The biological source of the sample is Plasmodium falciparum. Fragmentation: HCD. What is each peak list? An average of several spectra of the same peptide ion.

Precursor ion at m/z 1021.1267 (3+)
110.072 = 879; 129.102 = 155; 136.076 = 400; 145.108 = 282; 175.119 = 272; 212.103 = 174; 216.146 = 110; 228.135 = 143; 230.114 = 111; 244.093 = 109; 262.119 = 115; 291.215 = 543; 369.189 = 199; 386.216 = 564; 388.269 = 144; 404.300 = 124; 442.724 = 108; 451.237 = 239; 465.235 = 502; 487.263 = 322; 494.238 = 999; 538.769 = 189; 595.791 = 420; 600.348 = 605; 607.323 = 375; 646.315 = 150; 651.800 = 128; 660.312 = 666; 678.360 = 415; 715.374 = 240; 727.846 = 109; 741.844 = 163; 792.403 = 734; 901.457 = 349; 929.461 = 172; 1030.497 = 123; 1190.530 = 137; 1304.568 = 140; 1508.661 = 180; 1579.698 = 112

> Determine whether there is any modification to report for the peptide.
Yes, the peptide has an iTRAQ 4-plex tag on the N-terminus and carbamidomethylation on C16.

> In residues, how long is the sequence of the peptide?
Length: 24 residues.

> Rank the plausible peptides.
[iTRAQ4plex]-AYDIANHFNEYAGFNC[Carbamidomethyl]EWDLTPNR [confident]

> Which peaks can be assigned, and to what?
175.119 y1, 386.216 y3, 487.263 y4, 600.348 y5, 715.374 y6, 901.457 y7, 1030.497 y8, 1304.568 y10, 1508.661 y12, 1579.698 y13, 216.146 b1, 494.238 b3, 607.323 b4, 678.360 b5, 792.403 b6, 929.461 b7, 465.235 b7++, 538.769 b8++, 595.791 b9++, 660.312 b10++, 741.844 b11++, 369.189 y3-NH3, 651.800 b10-NH3++, 212.103 internal PN, 244.093 internal NE, 262.119 internal FN, 110.072 imm. H, 136.076 imm. Y, 145.108 cleaved tag

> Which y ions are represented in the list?
y1, y3, y4, y5, y6, y7, y8, y10, y12 and y13.

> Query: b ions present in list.
b1, b3, b4, b5, b6, b7, b8, b9, b10 and b11.